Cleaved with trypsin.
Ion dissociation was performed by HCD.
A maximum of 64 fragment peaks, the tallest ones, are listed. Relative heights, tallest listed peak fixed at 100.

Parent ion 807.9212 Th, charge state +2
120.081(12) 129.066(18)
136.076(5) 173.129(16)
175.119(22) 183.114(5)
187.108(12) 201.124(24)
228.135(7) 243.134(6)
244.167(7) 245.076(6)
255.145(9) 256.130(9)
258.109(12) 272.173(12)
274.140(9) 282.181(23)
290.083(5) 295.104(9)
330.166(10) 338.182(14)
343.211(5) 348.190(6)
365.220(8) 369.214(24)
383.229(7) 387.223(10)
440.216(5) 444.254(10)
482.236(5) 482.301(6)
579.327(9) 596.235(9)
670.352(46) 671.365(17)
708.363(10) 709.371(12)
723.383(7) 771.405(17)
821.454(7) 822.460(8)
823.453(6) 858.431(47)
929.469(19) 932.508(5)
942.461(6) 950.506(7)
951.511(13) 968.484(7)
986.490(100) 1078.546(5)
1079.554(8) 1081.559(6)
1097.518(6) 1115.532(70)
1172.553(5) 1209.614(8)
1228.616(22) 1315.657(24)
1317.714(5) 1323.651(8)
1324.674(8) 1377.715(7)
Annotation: 129.066 (int. GA); 173.129 (a2); 175.119 (y1); 183.114 (b2-H2O); 187.108 (int. SV); 201.124 (b2); 243.134 (int. LE); 255.145 (y2-NH3); 256.130 (int. SVS-H2O); 258.109 (int. EGA); 272.173 (y2); 274.140 (int. SVS); 282.181 (b3-H2O); 330.166 (int. SLE); 343.211 (y3); 369.214 (b4-H2O); 387.223 (b4); 444.254 (y4); 482.301 (b5-H2O); 670.352 (y6); 771.405 (y7); 858.431 (y8); 929.469 (y9); 968.484 (y10-H2O); 986.490 (y10); 1097.518 (y11-H2O); 1115.532 (y11); 1228.616 (y12); 1315.657 (y13)
Assignment: LSVSLEGASTPETAPR - very high, 99%
Mods: none
Elemental formula: C68H115N19O26
Explained intensity: 69%
Backbone bonds with an ion: 13 of 15
Measured neutral mass: 1613.828 Da